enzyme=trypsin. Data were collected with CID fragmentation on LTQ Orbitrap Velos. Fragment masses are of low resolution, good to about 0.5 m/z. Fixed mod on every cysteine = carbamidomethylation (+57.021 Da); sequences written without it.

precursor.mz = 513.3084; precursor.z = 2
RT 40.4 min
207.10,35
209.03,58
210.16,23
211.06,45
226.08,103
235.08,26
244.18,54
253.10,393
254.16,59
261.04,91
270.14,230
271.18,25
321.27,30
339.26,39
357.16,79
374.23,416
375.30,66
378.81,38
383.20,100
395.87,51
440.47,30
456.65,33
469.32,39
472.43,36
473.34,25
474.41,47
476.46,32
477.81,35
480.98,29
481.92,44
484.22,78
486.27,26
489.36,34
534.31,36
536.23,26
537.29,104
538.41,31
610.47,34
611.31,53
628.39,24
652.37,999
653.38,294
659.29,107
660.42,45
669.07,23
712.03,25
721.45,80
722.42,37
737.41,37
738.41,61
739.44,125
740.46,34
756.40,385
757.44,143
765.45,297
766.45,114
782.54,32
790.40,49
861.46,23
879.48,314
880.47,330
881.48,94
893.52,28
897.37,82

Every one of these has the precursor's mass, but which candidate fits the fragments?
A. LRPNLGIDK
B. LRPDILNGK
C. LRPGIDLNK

Answer: C
Compare the matched b and y ions: 10 for A, 8 for B and 14 for C.

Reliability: very strong, 99%
Peak labels:
b6 652.37
y3 374.23
b2-17 253.10
y7 756.40
b8 879.48
b7 765.45
b6+i 653.38
b2 270.14
y7+i 757.44
y7-17 739.44
b7+i 766.45
y6 659.29
b5 537.29
b7(2+) 383.20
y2 261.04
y3-17 357.16
y3+i 375.30
y7-18 738.41
y2-17 244.18
y6+i 660.42
a3 339.26
a7 737.41
y7-17+i 740.46
b5+i 538.41
b8-18 861.46